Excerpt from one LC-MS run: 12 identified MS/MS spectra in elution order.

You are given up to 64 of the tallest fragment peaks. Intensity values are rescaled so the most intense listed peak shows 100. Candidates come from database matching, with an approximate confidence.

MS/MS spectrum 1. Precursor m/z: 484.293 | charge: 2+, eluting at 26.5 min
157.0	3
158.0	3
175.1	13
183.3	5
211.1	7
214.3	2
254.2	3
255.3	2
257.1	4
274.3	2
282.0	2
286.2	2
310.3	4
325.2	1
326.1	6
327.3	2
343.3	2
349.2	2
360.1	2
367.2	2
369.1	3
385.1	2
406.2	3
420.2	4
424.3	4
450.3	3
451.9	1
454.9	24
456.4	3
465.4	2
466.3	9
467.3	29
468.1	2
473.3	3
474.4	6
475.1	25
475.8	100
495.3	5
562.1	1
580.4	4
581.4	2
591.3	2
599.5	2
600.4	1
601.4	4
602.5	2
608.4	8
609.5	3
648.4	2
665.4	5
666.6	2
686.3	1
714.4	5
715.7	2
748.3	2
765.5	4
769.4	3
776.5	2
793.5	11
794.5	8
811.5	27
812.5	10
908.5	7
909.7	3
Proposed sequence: RPLQIGQR - confident
Chemical formula: C41H74N16O11
Cleavages seen: 7 of 7
Order taken from the database: none
Ions assigned: y1 at 175.1 | b2 at 254.2 | b3-H2O at 349.2 | y3 at 360.1 | y7(2+) at 406.2 | a4 at 467.3 | y4 at 473.3 | prec-H2O(2+) at 475.8 | b4 at 495.3 | a5 at 580.4 | b5-NH3 at 591.3 | y5 at 601.4 | y5 isotope at 602.5 | b5 at 608.4 | b5 isotope at 609.5 | b6 at 665.4 | b6 isotope at 666.6 | y6 at 714.4 | a7 at 765.5 | b7-NH3 at 776.5 | b7 at 793.5 | y7 at 811.5 | y7 isotope at 812.5

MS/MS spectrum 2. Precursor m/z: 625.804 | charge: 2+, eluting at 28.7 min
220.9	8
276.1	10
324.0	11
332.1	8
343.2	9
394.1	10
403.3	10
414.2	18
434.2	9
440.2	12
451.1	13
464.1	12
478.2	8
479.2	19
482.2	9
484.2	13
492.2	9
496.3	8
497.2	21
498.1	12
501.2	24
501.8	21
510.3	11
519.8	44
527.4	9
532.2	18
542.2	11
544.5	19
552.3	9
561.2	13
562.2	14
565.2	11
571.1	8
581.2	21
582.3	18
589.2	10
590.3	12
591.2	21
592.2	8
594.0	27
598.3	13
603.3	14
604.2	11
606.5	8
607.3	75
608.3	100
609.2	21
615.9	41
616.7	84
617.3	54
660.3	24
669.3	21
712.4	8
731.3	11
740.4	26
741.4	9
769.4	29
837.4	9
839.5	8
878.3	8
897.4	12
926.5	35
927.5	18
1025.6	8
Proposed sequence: YC(cam)SVAHSLNAK selected as M+1 - confident
Chemical formula: C53H84N16O17S
Cleavages seen: 6 of 10
Order taken from the database: Y1-C2, S7-L8, N9-K11
Ions assigned: b2 at 324.0 | y3 at 332.1 | a4 at 482.2 | b4-H2O at 492.2 | y5 at 532.2 | b5 at 581.2 | prec-H2O(2+) at 616.7 | y6 at 669.3 | y7 at 740.4 | y7 isotope at 741.4 | y8 at 839.5 | y9 at 926.5 | y9 isotope at 927.5

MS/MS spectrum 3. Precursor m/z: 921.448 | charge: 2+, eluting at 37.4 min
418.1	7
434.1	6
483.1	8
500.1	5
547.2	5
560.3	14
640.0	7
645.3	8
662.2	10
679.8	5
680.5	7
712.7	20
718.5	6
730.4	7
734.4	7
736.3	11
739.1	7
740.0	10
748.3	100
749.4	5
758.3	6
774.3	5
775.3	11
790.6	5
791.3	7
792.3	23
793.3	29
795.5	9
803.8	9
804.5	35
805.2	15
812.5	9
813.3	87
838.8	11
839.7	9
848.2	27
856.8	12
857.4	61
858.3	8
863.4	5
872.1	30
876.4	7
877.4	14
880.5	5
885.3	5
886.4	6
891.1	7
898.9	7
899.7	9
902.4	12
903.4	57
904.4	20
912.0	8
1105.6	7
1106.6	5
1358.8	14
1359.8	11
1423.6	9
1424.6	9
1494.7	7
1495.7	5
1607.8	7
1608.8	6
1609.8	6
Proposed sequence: TDEHPRPQTTMEALSK selected as M+1 - confident
Chemical formula: C76H125N23O28S
Cleavages seen: 9 of 15
Order taken from the database: T1-D2, E3-H4, P5-R6, P7-Q8, T9-M11
Ions assigned: y4 at 418.1 | b4 at 483.1 | y5 at 547.2 | b6-H2O at 718.5 | b6 at 736.3 | y13(2+) or b13(2+) at 748.3 | b14(2+) at 804.5 | y14(2+) at 813.3 | b15(2+) at 848.2 | y8-NH3 at 863.4 | y8 at 880.5 | prec-H2O(2+) at 912.0 | y10 at 1105.6 | y10 isotope at 1106.6 | y12 at 1358.8 | y12 isotope at 1359.8 | b12 at 1423.6 | b12 isotope at 1424.6 | b13 at 1494.7

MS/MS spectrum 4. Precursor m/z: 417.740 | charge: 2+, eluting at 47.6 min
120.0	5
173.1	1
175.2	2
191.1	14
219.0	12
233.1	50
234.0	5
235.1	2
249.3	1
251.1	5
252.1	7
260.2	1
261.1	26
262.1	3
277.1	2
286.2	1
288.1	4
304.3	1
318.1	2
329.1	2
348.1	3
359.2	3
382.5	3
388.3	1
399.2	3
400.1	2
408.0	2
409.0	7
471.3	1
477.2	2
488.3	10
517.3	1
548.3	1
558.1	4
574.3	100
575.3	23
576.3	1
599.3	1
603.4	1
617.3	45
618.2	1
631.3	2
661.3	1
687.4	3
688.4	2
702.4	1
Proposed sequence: FIGEQIK - confident
Chemical formula: C39H63N9O11
Cleavages seen: 2 of 6
Order taken from the database: G3-K7
Ions assigned: a2 at 233.1 | b2 at 261.1 | prec-H2O(2+) at 409.0 | y5 at 574.3 | y6 at 687.4

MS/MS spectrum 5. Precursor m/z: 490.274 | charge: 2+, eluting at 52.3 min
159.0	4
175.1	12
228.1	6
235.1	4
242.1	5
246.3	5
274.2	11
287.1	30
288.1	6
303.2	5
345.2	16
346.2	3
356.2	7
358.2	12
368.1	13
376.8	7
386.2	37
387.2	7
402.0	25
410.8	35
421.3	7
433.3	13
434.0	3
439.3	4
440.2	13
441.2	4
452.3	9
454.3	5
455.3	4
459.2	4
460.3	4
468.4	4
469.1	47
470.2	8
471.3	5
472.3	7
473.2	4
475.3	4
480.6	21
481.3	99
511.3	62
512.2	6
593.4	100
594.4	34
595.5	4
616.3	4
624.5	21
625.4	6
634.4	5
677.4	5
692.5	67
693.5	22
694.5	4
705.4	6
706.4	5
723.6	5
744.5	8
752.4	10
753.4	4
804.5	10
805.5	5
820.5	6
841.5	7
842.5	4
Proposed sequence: TGQVTFAVR selected as M+1 - confident
Chemical formula: C43H71N13O13
Cleavages seen: 6 of 8
Order taken from the database: T1-G2, T5-F6
Ions assigned: b2 at 159.0 | y1 at 175.1 | y2 at 274.2 | b3 at 287.1 | y3 at 345.2 | a4 at 358.2 | b4 at 386.2 | b4 isotope at 387.2 | y7(2+) at 410.8 | a5 at 459.2 | y4-NH3 at 475.3 | prec-H2O(2+) at 480.6 | y5 at 593.4 | y5 isotope at 594.4 | b6-H2O at 616.3 | b6 at 634.4 | y6 at 692.5 | y6 isotope at 693.5 | b7 at 705.4 | b8 at 804.5 | b8 isotope at 805.5 | y7 at 820.5

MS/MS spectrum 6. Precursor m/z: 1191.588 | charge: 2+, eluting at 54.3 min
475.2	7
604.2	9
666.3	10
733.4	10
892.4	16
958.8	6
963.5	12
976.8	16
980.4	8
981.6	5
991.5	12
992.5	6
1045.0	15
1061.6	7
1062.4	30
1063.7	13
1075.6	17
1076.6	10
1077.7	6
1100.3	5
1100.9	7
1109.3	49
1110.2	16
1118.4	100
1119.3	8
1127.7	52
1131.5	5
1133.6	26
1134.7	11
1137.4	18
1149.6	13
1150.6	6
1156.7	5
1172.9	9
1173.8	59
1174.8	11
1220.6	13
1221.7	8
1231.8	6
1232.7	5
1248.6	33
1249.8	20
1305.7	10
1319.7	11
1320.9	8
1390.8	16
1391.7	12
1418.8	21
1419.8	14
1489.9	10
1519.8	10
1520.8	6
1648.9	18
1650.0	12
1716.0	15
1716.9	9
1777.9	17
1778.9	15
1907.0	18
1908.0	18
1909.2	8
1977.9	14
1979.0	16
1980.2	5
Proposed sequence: C(cam)VYSRPEVASVGLTEEEAKEK selected as M+1 - confident
Chemical formula: C101H165N27O37S
Cleavages seen: 15 of 20
Order taken from the database: C1-V2, Y3-R5, P6-E7, K19-E20
Ions assigned: y4 at 475.2 | b5 at 666.3 | y6 at 733.4 | b7 at 892.4 | y8 at 963.5 | b8 at 991.5 | b8 isotope at 992.5 | y19(2+) at 1061.6 | b9 at 1062.4 | y9 at 1076.6 | y9 isotope at 1077.7 | b20-H2O(2+) at 1109.3 | b20(2+) at 1118.4 | b10-H2O at 1131.5 | y10 at 1133.6 | y10 isotope at 1134.7 | b10 at 1149.6 | b10 isotope at 1150.6 | a11 at 1220.6 | b11-NH3 at 1231.8 | b11 at 1248.6 | b11 isotope at 1249.8 | b12 at 1305.7 | y12 at 1319.7 | y12 isotope at 1320.9 | y13 at 1390.8 | y13 isotope at 1391.7 | b13 at 1418.8 | b13 isotope at 1419.8 | y14 at 1489.9 | b14 at 1519.8 | b14 isotope at 1520.8 | b15 at 1648.9 | b15 isotope at 1650.0 | y16 at 1716.0 | y16 isotope at 1716.9 | b16 at 1777.9 | b16 isotope at 1778.9 | b17 at 1907.0 | b17 isotope at 1908.0 | b18 at 1977.9 | b18 isotope at 1979.0

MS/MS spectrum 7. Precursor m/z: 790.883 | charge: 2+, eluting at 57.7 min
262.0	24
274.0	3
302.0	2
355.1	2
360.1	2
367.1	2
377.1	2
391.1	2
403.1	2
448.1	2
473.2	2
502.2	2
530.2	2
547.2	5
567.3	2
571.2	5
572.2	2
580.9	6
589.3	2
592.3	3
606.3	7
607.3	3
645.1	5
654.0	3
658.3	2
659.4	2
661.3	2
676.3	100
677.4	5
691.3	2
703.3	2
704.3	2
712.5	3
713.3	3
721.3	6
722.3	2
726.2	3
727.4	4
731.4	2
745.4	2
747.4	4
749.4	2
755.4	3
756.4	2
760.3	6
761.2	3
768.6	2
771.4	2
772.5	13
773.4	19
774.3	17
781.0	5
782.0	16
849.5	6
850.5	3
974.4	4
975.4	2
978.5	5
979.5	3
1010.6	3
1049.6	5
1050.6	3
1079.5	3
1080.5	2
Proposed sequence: SWEQAEKDGFQVR selected as M+1 - confident
Chemical formula: C69H102N20O23
Cleavages seen: 6 of 12
Order taken from the database: S1-W2, E3-Q4, G9-R13
Ions assigned: b2 at 274.0 | y5 at 606.3 | y5 isotope at 607.3 | y6 at 721.3 | y6 isotope at 722.3 | y7 at 849.5 | y7 isotope at 850.5 | b8 at 974.4 | b8 isotope at 975.4 | y8 at 978.5 | y8 isotope at 979.5 | y9 at 1049.6 | y9 isotope at 1050.6

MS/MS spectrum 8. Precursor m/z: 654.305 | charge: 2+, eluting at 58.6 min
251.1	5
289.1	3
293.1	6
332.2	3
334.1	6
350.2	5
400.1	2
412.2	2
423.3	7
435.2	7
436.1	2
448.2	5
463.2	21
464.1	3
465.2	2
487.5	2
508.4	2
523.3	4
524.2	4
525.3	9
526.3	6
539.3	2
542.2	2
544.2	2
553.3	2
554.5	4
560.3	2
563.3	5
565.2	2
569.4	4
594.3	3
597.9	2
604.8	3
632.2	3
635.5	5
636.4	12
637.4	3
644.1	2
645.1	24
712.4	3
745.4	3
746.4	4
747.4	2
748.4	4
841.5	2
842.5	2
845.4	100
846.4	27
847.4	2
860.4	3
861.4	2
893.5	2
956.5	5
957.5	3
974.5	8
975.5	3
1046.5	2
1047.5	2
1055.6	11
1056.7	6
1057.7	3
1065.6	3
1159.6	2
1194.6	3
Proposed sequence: IGYEPGQDWSR - confident
Chemical formula: C58H82N16O19
Cleavages seen: 8 of 10
Order taken from the database: G6-Q7, S10-R11
Ions assigned: b3 at 334.1 | y7(2+) at 423.3 | a4 at 435.2 | y3 at 448.2 | b4 at 463.2 | b4 isotope at 464.1 | b5-H2O at 542.2 | b5 at 560.3 | y4 at 563.3 | y9(2+) at 569.4 | prec-H2O(2+) at 645.1 | b7 at 745.4 | y6 at 748.4 | y7 at 845.4 | y7 isotope at 846.4 | b8 at 860.4 | b8 isotope at 861.4 | y8-H2O at 956.5 | y8-H2O isotope at 957.5 | y8 at 974.5 | y8 isotope at 975.5 | b9 at 1046.5 | b9 isotope at 1047.5 | y10 at 1194.6

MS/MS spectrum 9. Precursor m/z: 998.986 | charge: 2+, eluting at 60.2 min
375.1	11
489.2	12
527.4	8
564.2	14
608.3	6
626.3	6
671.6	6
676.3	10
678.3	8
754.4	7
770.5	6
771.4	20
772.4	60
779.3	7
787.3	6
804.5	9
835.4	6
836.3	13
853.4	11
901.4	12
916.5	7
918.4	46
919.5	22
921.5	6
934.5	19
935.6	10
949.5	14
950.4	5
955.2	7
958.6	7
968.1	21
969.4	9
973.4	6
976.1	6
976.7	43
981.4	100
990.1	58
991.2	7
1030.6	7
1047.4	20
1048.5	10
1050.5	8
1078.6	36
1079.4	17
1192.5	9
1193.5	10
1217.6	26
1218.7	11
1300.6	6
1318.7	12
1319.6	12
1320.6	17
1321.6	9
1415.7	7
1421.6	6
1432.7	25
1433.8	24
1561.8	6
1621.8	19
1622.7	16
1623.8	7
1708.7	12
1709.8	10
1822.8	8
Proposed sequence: MRFENTGIENQTAELSR selected as M+1 - confident
Chemical formula: C82H134N26O30S
Cleavages seen: 12 of 16
Order taken from the database: M1-R2, A13-E14, L15-R17
Ions assigned: y3 at 375.1 | b4 at 564.2 | y6 at 676.3 | b5 at 678.3 | y14-H2O(2+) at 772.4 | b6 at 779.3 | y7-NH3 at 787.3 | y7 at 804.5 | b7 at 836.3 | y8-NH3 at 901.4 | y8 at 918.4 | y8 isotope at 919.5 | a8 at 921.5 | b8 at 949.5 | b8 isotope at 950.4 | y9-NH3 at 1030.6 | y9 at 1047.4 | y9 isotope at 1048.5 | a9 at 1050.5 | b9 at 1078.6 | b9 isotope at 1079.4 | b10 at 1192.5 | y11 at 1217.6 | y11 isotope at 1218.7 | y12-H2O at 1300.6 | y12 at 1318.7 | y12 isotope at 1319.6 | b11 at 1320.6 | b11 isotope at 1321.6 | y13-NH3 at 1415.7 | b12 at 1421.6 | y13 at 1432.7 | y13 isotope at 1433.8 | y14 at 1561.8 | b14 at 1621.8 | b14 isotope at 1622.7 | y15 at 1708.7 | y15 isotope at 1709.8

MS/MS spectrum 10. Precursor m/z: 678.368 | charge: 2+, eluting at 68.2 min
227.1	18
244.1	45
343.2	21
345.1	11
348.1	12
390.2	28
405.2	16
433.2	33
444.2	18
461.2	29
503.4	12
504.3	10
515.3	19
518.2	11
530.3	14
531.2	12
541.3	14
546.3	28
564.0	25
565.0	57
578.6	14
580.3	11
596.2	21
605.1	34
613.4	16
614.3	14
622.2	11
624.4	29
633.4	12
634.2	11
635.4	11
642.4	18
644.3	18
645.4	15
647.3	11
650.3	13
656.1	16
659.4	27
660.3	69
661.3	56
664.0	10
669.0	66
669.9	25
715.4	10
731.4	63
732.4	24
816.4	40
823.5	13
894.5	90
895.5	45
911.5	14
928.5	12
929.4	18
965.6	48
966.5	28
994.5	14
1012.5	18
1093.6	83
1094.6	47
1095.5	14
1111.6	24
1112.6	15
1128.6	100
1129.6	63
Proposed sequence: ILYAYSEATVPK selected as M+1 - confident
Chemical formula: C64H99N13O19
Cleavages seen: 9 of 11
Order taken from the database: P11-K12
Ions assigned: b2 or y2-NH3 at 227.1 | y2 at 244.1 | y3 at 343.2 | b3 at 390.2 | y4 at 444.2 | b4 at 461.2 | y5 at 515.3 | y10(2+) at 565.0 | b5 at 624.4 | y6 at 644.3 | prec-H2O(2+) at 669.0 | y7 at 731.4 | y7 isotope at 732.4 | y8 at 894.5 | y8 isotope at 895.5 | b8 at 911.5 | y9 at 965.6 | y9 isotope at 966.5 | b9-H2O at 994.5 | b9 at 1012.5 | b10 at 1111.6 | b10 isotope at 1112.6 | y10 at 1128.6 | y10 isotope at 1129.6

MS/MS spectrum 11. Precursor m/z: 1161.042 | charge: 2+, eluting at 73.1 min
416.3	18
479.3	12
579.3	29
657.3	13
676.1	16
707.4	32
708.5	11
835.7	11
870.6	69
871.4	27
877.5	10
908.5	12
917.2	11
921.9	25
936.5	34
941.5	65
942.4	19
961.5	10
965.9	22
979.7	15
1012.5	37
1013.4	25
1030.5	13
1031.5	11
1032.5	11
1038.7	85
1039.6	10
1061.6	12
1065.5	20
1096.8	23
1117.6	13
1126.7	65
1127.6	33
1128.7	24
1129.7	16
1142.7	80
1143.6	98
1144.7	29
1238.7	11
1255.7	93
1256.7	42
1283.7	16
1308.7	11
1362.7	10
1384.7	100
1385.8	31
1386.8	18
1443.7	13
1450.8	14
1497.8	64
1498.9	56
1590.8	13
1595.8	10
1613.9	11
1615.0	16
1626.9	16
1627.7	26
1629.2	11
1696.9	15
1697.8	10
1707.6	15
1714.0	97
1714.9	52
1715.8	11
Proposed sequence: EDFSKSELEENAAYQYAAVR selected as M+1 - confident
Chemical formula: C101H150N26O37
Cleavages seen: 14 of 19
Order taken from the database: E1-D2, F3-S4, A17-R20
Ions assigned: y4 at 416.3 | b4 at 479.3 | y5 at 579.3 | y6 at 707.4 | y6 isotope at 708.5 | y7 at 870.6 | y7 isotope at 871.4 | a8 at 908.5 | b8 at 936.5 | y8 at 941.5 | y8 isotope at 942.4 | y9 at 1012.5 | y9 isotope at 1013.4 | y18(2+) at 1038.7 | b9 at 1065.5 | y10 at 1126.7 | y10 isotope at 1127.6 | y11-NH3 at 1238.7 | y11 at 1255.7 | y11 isotope at 1256.7 | b11 at 1308.7 | b12-NH3 at 1362.7 | y12 at 1384.7 | y12 isotope at 1385.8 | b13 at 1450.8 | y13 at 1497.8 | y13 isotope at 1498.9 | b14-H2O at 1595.8 | b14 at 1613.9 | y14 at 1626.9 | y15 at 1714.0 | y15 isotope at 1714.9

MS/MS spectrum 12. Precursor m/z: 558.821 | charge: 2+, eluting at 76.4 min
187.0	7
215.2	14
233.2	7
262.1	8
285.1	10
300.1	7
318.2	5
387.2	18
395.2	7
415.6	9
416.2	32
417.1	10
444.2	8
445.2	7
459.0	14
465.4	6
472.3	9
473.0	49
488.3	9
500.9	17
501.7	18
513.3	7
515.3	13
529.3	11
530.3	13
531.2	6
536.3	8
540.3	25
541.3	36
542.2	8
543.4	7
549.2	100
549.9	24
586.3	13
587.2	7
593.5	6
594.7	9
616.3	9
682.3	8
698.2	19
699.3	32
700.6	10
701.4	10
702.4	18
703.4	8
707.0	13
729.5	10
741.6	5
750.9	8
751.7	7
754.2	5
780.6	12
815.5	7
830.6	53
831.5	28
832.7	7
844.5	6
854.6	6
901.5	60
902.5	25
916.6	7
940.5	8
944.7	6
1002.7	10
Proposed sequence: LTGDLQLLDK selected as M+1 - confident
Chemical formula: C49H86N12O17
Cleavages seen: 8 of 9
Order taken from the database: D9-K10
Ions assigned: b2 at 215.2 | y2 at 262.1 | b4 at 387.2 | y4 at 488.3 | prec-H2O(2+) at 549.2 | y5 at 616.3 | y6 at 729.5 | b7 at 741.6 | y7 at 844.5 | b8 at 854.6 | y8 at 901.5 | y8 isotope at 902.5 | y9 at 1002.7

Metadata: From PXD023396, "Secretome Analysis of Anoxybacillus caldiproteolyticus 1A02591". The biological material was derived from Thermaerobacillus caldiproteolyticus. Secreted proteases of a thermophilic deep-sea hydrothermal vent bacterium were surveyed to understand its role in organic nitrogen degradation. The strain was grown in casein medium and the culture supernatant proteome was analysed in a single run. Experimental condition: strain: 1A02591; material: culture supernatant (secretome); medium: casein medium (0.3% casein, 0.2% yeast extract, artificial seawater, pH 7.5); time: 12 h growth at 55°C; extract: TCA/acetone precipitated proteins, trypsin digest; genome: JAEILW000000000. The protease used was trypsin. The peptide ions were fragmented by CID; the mass spectrometer was LTQ Orbitrap Elite. Fragment masses are of low resolution, good to about 0.5 m/z.